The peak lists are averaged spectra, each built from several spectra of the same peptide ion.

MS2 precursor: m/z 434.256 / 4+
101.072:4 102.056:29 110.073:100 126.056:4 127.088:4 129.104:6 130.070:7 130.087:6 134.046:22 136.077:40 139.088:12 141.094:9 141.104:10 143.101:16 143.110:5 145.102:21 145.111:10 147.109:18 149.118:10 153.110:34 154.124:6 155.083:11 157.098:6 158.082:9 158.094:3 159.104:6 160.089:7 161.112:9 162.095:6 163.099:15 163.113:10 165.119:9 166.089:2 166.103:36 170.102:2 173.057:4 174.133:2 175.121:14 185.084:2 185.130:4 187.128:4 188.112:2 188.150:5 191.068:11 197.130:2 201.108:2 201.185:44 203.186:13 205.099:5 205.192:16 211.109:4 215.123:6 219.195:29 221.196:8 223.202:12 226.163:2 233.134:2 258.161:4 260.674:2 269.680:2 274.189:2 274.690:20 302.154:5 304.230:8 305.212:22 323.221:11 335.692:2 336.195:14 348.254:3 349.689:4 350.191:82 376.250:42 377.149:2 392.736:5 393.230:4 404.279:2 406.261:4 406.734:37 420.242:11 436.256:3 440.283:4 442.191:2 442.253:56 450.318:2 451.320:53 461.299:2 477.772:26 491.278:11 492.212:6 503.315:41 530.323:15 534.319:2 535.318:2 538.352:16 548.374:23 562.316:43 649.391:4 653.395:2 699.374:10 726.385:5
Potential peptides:
- (+304.21)-DAAHLAALESK(+304.21): 99%
Calculated monoisotopic mass: 1732.9933 Da; Explained intensity: 39%; Bond coverage: 10 of 10; Taxon: Escherichia coli
Assignments: Imm-H at 110.07, b4(2+) at 350.19, b6(2+) at 442.25, y1 at 451.32, b3 at 562.32, b5(2+) at 406.73, Imm-E at 102.06, b7(2+) at 477.77, whole tag at 305.21, y2 at 538.35, b1 at 420.24, b2 at 491.28, b4 at 699.37, y3-18 at 649.39, int(AAHL) at 393.23, y1(2+) at 226.16, y2(2+) at 269.68, y2-18(2+) at 260.67, b8(2+) at 534.32

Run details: In terms of species, the sample is from Escherichia coli. The experiment used HCD for fragmentation.